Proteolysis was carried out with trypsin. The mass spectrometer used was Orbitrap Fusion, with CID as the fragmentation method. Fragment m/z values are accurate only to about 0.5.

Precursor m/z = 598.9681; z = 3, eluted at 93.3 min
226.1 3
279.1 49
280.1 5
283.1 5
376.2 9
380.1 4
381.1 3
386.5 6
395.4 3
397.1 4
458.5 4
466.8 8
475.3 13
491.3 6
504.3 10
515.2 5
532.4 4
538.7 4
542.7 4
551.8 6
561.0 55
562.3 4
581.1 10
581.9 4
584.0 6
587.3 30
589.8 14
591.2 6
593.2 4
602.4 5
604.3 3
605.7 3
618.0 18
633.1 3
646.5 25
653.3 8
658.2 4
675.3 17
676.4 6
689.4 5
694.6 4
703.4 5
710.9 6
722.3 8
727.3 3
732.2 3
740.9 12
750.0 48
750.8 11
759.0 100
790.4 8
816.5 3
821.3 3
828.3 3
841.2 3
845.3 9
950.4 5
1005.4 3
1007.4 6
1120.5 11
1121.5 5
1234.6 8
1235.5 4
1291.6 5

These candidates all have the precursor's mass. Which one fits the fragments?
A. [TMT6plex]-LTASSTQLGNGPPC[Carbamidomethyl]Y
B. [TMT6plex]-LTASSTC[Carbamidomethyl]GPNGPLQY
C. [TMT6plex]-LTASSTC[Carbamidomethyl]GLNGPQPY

Choice C ([TMT6plex]-LTASSTC[Carbamidomethyl]GLNGPQPY). b and y ions with a match: 6 for A, 8 for B and 15 for C.

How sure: 0.99
Identified fragments: y2 +PY 279.1, y6 675.3, y8 +GL 845.3, y9 +C[Carbamidomethyl] 1005.4, b3 +[TMT6plex]-LTA 515.2, b4 +S 602.4, b5 +S 689.4, b6 +T 790.4, b7 +C[Carbamidomethyl] 950.4, b8 +G 1007.4, b9 +L 1120.5, b9²⁺ 561.0, b10 +N 1234.6, b10²⁺ 618.0, b11 +G 1291.6, b11²⁺ 646.5, b13²⁺ +PQ 759.0, y6-NH3 658.2, y8-NH3 828.3, b7-H2O²⁺ 466.8, b9-H2O²⁺ 551.8, b13-H2O²⁺ 750.0, y4 or b8²⁺ 504.3, y6 M+1 676.4, b9 M+1 1121.5, b10 M+1 1235.5